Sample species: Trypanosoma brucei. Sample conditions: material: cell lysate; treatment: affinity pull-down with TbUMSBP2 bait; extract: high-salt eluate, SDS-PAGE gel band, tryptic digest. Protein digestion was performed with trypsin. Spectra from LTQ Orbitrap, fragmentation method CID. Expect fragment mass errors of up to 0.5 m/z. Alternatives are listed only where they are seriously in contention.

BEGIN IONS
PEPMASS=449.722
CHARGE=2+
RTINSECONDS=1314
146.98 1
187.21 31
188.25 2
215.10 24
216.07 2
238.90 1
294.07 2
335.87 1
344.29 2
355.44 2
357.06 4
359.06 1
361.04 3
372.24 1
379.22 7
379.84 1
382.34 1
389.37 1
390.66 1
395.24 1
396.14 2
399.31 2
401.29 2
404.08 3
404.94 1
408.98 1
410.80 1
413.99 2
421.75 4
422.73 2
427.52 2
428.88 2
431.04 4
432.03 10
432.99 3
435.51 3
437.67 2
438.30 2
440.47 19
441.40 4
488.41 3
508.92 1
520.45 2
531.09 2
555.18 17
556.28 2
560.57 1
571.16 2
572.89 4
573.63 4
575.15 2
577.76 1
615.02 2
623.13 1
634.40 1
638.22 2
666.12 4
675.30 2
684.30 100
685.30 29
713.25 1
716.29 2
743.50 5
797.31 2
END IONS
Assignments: 684.30 is y5 | 187.21 is a2 | 685.30 is y5 iso1 | 215.10 is b2 | 440.47 is precursor-H2O++ | 555.18 is y4 | 556.28 is y4 iso1 | 399.31 is y6++
Call: TLEC[+57.0215]FTK
Confidence: highly likely, 95%
Theoretical neutral mass: 897.4266 Da
Intensity explained: 63%
From protein: Eukaryotic translation initiation factor 3 subunit A (Tb07.2F2.320, Q57VK2)
Position in protein: 271-277
Species: Trypanosoma brucei
Precursor neutral mass: 897.429 Da